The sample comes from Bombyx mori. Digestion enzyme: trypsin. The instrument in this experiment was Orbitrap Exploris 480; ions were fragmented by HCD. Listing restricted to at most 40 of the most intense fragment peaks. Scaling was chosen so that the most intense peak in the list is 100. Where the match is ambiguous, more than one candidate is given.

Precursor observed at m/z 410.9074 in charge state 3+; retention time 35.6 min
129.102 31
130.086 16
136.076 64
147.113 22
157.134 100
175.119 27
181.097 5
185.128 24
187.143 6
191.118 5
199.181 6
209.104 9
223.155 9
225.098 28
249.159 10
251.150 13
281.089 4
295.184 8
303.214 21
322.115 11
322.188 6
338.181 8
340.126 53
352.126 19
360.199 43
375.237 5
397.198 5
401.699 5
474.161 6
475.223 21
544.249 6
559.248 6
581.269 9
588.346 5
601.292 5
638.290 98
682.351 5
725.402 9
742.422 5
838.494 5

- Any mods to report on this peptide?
  No reportable modification.

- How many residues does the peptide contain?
  A total of 11 residues.

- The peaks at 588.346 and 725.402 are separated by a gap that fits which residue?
  The peaks are 137.056 apart, matching histidine (H) with residue mass 137.059.

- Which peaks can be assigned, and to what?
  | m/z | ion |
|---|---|
| 175.119 | y1 |
| 303.214 | y2 |
| 588.346 | y5 |
| 725.402 | y6 |
| 838.494 | y7 |
| 185.128 | b2 |
| 322.188 | b6++ |
| 157.134 | a2 |

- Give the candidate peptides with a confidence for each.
  #1 ALAHLHLGDKR | 99%

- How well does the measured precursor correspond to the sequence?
  Calc. m/z 410.9070, error +0.9 ppm.